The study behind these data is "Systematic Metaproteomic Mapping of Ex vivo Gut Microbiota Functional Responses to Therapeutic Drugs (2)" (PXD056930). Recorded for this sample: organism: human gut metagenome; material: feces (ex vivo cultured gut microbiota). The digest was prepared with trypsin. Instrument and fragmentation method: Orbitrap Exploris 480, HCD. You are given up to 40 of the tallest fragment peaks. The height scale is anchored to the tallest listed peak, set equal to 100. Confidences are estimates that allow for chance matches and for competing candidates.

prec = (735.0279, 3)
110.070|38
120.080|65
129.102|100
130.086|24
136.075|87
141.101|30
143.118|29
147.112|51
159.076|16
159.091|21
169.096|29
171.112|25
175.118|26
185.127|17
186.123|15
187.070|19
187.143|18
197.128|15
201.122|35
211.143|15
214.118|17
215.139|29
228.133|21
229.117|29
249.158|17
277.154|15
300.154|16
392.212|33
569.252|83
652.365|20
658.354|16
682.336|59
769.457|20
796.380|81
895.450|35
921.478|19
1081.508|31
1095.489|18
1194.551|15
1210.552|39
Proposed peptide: LEN[Ammonia-loss]AAGKEAAAARTSETSGNSGK (outside chance, 15%) / LENAAGKEAAAARTSETSGN[Ammonia-loss]SGK (outside chance, 5%)
Precursor neutral mass: 2202.062 Da
Assignments (first sequence): y1-H2O 129.102, y1-NH3 130.086, y1 147.112, y2-H2O 186.123, a2 215.139, b8 796.380, y12 1194.551